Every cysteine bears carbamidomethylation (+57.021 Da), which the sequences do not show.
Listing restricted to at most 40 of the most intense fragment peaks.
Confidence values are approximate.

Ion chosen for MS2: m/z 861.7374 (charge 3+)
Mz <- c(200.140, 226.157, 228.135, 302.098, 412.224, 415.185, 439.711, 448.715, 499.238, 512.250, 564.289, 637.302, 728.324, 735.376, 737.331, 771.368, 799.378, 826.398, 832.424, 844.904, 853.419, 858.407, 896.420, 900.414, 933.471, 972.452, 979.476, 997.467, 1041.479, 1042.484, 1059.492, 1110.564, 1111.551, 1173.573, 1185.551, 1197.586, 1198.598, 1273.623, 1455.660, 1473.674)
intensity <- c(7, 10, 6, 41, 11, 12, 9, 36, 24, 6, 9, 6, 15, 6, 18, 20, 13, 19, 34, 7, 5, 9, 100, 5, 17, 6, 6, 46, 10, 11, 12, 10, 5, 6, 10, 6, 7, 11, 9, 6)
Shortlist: {"GDEIPKGEPFDSNSITPGTEFM(ox)AK": 0.90}
Modifications: oxidation on M22
Chemical formula: C112H171N27O41S
Monoisotopic mass: 2582.1846 Da
Cleavages seen: 11 of 23
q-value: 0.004
Observed mass: 2582.190 Da
Specificity: one end was not made by the enzyme
Residues whose order the peaks leave open: G1-E3, P5-K6, G7-E8, P9-D11, S12-N13, G18-E20, F21-K24
Fragment ions: {"512.25": "y4", "799.38": "y7 +GTE", "896.42": "y8 +P", "448.72": "y8 2+", "997.47": "y9 +T", "499.24": "y9 2+", "1110.56": "y10 +I", "1197.59": "y11 +S", "972.45": "y18 2+", "302.10": "b3 +GDE", "415.19": "b4 +I", "826.40": "b8", "1185.55": "b11 +PFD", "1473.67": "b14 +SNS", "737.33": "b14 2+", "200.14": "y2-H2O", "832.42": "y8-CH4SO", "439.71": "y8-H2O 2+", "933.47": "y9-CH4SO", "1455.66": "b14-H2O", "728.32": "b14-H2O 2+", "226.16": "internal PK", "412.22": "internal PKGE", "1198.60": "y11 13C"}

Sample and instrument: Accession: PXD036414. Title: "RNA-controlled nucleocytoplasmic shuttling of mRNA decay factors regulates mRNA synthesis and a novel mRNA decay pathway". Organism of origin: Saccharomyces cerevisiae. Sample details: treatment: anti-FLAG pull-down (bait Xrn1-FLAG); extract: SDS-PAGE in-gel tryptic digest. Proteolysis was carried out with trypsin. Setup: Q Exactive, HCD.